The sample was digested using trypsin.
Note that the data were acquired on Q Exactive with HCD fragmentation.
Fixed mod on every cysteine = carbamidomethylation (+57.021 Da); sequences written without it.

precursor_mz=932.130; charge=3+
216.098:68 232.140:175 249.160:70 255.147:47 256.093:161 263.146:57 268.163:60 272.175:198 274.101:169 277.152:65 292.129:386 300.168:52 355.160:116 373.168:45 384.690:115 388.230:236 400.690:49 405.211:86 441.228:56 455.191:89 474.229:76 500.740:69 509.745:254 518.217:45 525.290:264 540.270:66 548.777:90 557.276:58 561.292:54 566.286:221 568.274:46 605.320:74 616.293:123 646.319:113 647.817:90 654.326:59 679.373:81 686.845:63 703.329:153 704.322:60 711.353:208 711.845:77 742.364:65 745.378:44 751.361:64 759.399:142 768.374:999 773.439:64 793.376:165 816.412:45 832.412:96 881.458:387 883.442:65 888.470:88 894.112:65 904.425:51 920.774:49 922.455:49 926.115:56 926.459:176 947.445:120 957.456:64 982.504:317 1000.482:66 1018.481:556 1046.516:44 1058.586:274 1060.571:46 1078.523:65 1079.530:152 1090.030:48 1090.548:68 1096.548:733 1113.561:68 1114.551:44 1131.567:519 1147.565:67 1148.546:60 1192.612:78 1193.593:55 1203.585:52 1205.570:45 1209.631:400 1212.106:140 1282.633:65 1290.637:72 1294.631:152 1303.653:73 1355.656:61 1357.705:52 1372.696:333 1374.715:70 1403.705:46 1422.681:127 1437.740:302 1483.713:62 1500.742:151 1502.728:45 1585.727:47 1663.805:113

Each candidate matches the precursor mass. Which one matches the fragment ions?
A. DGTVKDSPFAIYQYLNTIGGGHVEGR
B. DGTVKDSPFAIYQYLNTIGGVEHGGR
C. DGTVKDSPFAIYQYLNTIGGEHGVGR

C

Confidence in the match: 99%
Peak identities:
* 216.098 = internal NT
* 232.140 = y2
* 249.160 = internal IY-CO
* 256.093 = b3-H2O
* 263.146 = y5^2
* 274.101 = b3
* 277.152 = internal IY
* 292.129 = internal YQ
* 355.160 = b4-H2O
* 373.168 = b4
* 384.690 = y8^2
* 388.230 = y4
* 400.690 = b8^2
* 405.211 = internal IYQ
* 441.228 = y9^2
* 455.191 = internal YQY
* 474.229 = b9^2
* 500.740 = b10-H2O^2
* 509.745 = b10^2
* 525.290 = y5
* 540.270 = y11-NH3^2
* 548.777 = y11^2
* 557.276 = b11-H2O^2
* 566.286 = b11^2
* 568.274 = internal IYQY
* 605.320 = y12^2
* 616.293 = b6
* 647.817 = b12^2
* 654.326 = y6
* 686.845 = y13^2
* 703.329 = b7
* 711.353 = y7
* 711.845 = b13^2
* 742.364 = y14-NH3^2
* 768.374 = y8
* 793.376 = b14^2
* 832.412 = y15^2
* 881.458 = y9
* 926.115 = precursor-H2O^3
* 926.459 = precursor-NH3^3
* 947.445 = b9
* 957.456 = b17^2
* 982.504 = y10
* 1000.482 = b10-H2O
* 1018.481 = b10
* 1046.516 = y19^2
* 1078.523 = y11-H2O
* 1079.530 = y11-NH3
* 1090.030 = y20^2
* 1096.548 = y11
* 1113.561 = b11-H2O
* 1114.551 = b11-NH3
* 1131.567 = b11
* 1147.565 = y21^2
* 1192.612 = y12-NH3
* 1209.631 = y12
* 1294.631 = b12
* 1355.656 = y13-NH3
* 1372.696 = y13
* 1422.681 = b13
* 1483.713 = y14-NH3
* 1500.742 = y14
* 1585.727 = b14
* 1663.805 = y15